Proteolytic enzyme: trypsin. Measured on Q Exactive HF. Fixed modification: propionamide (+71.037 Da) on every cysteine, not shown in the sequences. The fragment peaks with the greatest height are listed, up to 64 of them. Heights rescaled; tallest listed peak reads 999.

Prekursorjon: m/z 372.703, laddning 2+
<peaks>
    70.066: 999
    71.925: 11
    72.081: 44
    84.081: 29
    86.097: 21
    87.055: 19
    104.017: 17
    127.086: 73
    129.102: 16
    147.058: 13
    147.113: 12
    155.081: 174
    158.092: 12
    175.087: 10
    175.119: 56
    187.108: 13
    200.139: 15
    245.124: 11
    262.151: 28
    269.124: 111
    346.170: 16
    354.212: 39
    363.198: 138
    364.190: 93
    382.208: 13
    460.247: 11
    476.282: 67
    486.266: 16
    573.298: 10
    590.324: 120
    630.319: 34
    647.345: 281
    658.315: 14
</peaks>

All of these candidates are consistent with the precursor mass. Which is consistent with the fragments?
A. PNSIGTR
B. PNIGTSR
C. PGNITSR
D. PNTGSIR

C, that is, PGNITSR.

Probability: 99%
Fragment assignments: immonium P at 70.066, immonium L/I at 86.097, immonium N at 87.055, a2 at 127.086, b2 at 155.081, y1-NH3 at 158.092, y1 at 175.119, y2-NH3 at 245.124, y2 at 262.151, b3 at 269.124, y3-NH3 at 346.170, a4 at 354.212, y3 at 363.198, p-NH3²⁺ at 364.190, b4 at 382.208, y4 at 476.282, y5-NH3 at 573.298, y5 at 590.324, y6-NH3 at 630.319, y6 at 647.345